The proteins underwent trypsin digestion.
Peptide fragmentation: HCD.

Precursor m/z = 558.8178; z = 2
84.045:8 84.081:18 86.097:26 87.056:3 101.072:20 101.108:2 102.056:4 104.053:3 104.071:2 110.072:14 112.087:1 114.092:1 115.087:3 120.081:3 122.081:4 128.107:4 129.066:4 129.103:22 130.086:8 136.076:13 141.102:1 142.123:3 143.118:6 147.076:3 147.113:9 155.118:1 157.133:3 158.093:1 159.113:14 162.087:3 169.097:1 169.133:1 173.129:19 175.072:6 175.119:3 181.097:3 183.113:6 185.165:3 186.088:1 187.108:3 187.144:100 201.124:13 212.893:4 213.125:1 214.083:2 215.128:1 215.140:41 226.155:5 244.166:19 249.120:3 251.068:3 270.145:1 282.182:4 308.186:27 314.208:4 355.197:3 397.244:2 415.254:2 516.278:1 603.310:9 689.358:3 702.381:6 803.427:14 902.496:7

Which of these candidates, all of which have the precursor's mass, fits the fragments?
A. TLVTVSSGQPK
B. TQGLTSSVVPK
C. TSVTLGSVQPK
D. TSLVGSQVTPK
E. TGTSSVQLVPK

The answer is A, TLVTVSSGQPK.

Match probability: 0.99
Fragment ions: 147.113 is y1 | 244.166 is y2 | 516.278 is y5 | 603.310 is y6 | 702.381 is y7 | 803.427 is y8 | 902.496 is y9 | 215.140 is b2 | 314.208 is b3 | 415.254 is b4 | 129.103 is y1-H2O | 130.086 is y1-NH3 | 226.155 is y2-H2O | 355.197 is y3-NH3 | 397.244 is b4-H2O | 187.144 is a2 | 147.076 is internal SS-CO | 158.093 is internal GQ-CO | 159.113 is internal VS-CO | 169.097 is internal VS-H2O | 173.129 is internal VT-CO | 175.072 is internal SS | 183.113 is internal VT-H2O | 186.088 is internal GQ | 187.108 is internal VS | 201.124 is internal VT | 84.045 is immonium Q-NH3 | 84.081 is immonium K-NH3 | 86.097 is immonium L/I | 101.072 is immonium Q | 101.108 is immonium K